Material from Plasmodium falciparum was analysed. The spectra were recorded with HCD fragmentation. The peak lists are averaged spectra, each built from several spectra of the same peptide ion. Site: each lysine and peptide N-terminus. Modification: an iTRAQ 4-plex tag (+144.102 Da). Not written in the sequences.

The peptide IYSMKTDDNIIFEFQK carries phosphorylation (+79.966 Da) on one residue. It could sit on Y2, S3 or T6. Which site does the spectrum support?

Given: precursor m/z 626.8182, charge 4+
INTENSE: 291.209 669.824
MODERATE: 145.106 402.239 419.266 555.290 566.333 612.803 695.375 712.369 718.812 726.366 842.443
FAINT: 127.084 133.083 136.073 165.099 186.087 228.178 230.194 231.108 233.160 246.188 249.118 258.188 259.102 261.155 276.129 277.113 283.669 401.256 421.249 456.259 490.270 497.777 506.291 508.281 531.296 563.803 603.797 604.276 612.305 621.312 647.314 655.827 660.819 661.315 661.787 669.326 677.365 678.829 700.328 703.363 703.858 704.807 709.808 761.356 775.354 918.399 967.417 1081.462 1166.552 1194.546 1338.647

The site is T6, and the peptide is written IYSMKT(ph)DDNIIFEFQK. The assignment to T6 agrees with b_5++ at 456.259 and b_3+ at 508.281, while the assignment to S3 does not. The ion evidence from b_2+ at 421.249, b_5++ at 456.259 and b_3+ at 508.281 matches a modified T6 and not a modification on Y2.

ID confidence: 0.90
Other possibilities: IYS(ph)MKTDDNIIFEFQK (prob. 0.10)
Peaks accounted for (best match): b_9-H3PO4++ at 669.82, y_1+ at 291.21, cleaved tag at 145.11, y_3+ at 566.33, y_2-NH3+ at 402.24, b_8-H3PO4++ at 612.80, b_9++ at 718.81, y_5+ at 842.44, y_2+ at 419.27, b_7-H3PO4++ at 555.29, b_10-H3PO4++ at 726.37, y_4+ at 695.38, int(FE-CO) at 249.12, b_1+ at 258.19, int(FE) at 277.11, b_6-H3PO4++ at 497.78, y_2-H2O+ at 401.26, b_5++ at 456.26, a_1+ at 230.19, b_8++ at 661.79, y_4-H2O+ at 677.37, b_10++ at 775.35, b_3+ at 508.28, imm(Y) at 136.07, b_3-H2O+ at 490.27, b_2+ at 421.25, int(IF-CO) at 233.16, b_7++ at 604.28, b_9-H3PO4+ at 1338.65, b_4-H2O+ at 621.31, int(FQ) at 276.13, b_9-H2O++ at 709.81, y_3++ at 283.67, int(FE-H2O) at 259.10, int(IF) at 261.16